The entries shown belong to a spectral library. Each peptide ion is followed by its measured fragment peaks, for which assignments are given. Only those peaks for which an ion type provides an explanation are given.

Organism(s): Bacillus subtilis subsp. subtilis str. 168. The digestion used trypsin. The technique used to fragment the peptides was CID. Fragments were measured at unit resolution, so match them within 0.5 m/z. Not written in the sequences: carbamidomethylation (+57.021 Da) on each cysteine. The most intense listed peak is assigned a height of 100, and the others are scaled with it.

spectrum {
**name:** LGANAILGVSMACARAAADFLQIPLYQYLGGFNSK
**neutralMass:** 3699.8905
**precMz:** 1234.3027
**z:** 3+
Mass	intensity	assignment
1386.81	100	y(12)
1387.84	67	y(12) isotope
1158.50	51	b(23)++
1525.23	37	y(28)++
1101.90	31	b(22)++
1447.16	30	y(26)++
1581.75	21	y(29)++
1627.98	15	y(14) or b(17)
1149.48	14	b(23)-H2O++
1499.90	13	y(13)
1500.89	12	y(13) isotope
1176.46	10	y(10)
1638.25	9	y(30)++
1302.29	4	y(23)++
981.00	4	b(20)++
609.37	4	y(6)
1013.70	4	y(9)
885.60	3	y(8)
540.38	3	b(6)
907.62	3	b(19)++
1961.18	3	b(20)
495.32	3	y(4)
1368.88	2	y(12)-H2O
1177.60	2	y(10) isotope
1485.83	2	b(15)
1962.28	2	b(20) isotope
552.43	2	y(5)
}
ID confidence: very high, 99%

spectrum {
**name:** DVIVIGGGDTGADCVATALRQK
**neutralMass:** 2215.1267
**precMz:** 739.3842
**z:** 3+
Mass	intensity	assignment
839.15	100	y(17)++
895.72	63	y(18)++
810.64	34	y(16)++
945.25	27	y(19)++
782.12	12	y(15)++
427.33	12	b(4)
668.21	10	y(20)+++
540.35	8	b(5)
328.23	8	b(3)
1001.86	5	y(20)++
886.60	5	y(8)
696.12	4	y(13)++
645.59	2	y(12)++
541.48	2	b(5) isotope
753.43	2	y(14)++
428.35	1	b(4) isotope
}
ID confidence: very high, 99%